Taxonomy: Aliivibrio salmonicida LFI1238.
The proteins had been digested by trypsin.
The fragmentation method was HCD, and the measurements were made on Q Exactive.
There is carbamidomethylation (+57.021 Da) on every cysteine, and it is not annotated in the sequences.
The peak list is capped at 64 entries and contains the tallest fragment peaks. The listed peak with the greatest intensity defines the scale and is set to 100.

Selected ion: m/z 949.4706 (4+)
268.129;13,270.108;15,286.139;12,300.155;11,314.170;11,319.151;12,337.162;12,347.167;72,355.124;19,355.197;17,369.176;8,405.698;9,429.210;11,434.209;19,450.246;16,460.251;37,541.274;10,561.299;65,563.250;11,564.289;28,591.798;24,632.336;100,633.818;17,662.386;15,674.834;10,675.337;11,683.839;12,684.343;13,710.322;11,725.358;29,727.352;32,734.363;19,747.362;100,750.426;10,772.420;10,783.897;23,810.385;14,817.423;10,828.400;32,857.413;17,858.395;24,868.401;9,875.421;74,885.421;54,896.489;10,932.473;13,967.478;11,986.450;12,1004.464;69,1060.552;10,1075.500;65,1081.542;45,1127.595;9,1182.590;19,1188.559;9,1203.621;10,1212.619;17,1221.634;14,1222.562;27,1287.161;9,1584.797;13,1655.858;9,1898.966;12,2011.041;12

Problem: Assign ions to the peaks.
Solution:
286.139 int(IDG)
300.155 int(VAE)
314.170 int(AEL)
319.151 b3-H2O
337.162 b3
347.167 y3
355.197 int(TGPV)
405.698 b7-H2O++
429.210 y8-H2O++
434.209 b8-H2O++
450.246 b4
460.251 y4
541.274 b10++
561.299 y5
564.289 b5
591.798 b11++
632.336 y6
683.839 b13-H2O++
684.343 b13-H2O++ isotope
710.322 b6-NH3
727.352 b6
734.363 b14-H2O++
747.362 y7
783.897 b15-H2O++
810.385 b7-H2O
828.400 b7
857.413 y8-H2O
858.395 y8-NH3
868.401 b8-NH3
875.421 y8
885.421 b8
986.450 y9-H2O
1004.464 y9
1075.500 y10
1081.542 b10
1127.595 b21++
1182.590 b11
1212.619 b23-H2O++
1221.634 b23++
1222.562 y11
1584.797 b15
2011.041 b19

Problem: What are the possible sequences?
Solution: HAQLNYTGPVTTTTVAELLKDTSMFAEQDATIDGR
Match confidence: 99%

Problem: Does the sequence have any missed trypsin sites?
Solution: 1, C-terminal to K20.

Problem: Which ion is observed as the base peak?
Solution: The peak at m/z 632.336 comes from y6, that is, the last 6 residues (ATIDGR), charge 1+.